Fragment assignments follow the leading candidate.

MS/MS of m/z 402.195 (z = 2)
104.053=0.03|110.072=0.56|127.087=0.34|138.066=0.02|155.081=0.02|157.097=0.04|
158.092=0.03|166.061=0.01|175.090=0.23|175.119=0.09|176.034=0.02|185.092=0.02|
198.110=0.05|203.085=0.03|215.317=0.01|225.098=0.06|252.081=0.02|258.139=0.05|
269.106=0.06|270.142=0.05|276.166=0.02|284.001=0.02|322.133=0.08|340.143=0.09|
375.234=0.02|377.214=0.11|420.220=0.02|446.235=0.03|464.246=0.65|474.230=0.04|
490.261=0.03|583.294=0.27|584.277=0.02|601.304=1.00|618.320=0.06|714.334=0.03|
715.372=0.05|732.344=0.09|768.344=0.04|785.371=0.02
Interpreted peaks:
immonium M	104.053
immonium H	110.072
y1-NH3+	158.092
a2+	175.090
y1+	175.119
b2+	203.085
int. HS	225.098
int. MH	269.106
y2+	276.166
b3-H2O+	322.133
b3+	340.143
y3+	377.214
y4-H2O+	446.235
y4+	464.246
y5-H2O+	583.294
y5-NH3+	584.277
y5+	601.304
y6-H2O+	714.334
y6+	732.344
Likeliest peptide: AMHSTTR (prob. 99%)
Theoretical neutral mass: 802.3756 Da
Bonds covered: 6 of 6
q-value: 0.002
Taxon: Synechocystis sp.
Specificity: one end was not made by the enzyme

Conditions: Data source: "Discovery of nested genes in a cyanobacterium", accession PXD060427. Taxonomy: Synechocystis sp. PCC 6803. Recorded for this sample: strain: PCC 6803 wild type; material: cells; genotype: wild type carrying rhamnose-inducible FLAG-tagged protein plasmid; medium: CD medium, high-density cultivation; time: 24 h after rhamnose induction; extract: anti-FLAG co-immunoprecipitation eluate. Cleaved with trypsin. Acquisition was done on Q Exactive HF. Multiply charged fragments may be listed at their singly charged m/z, since the data were charge-deconvoluted.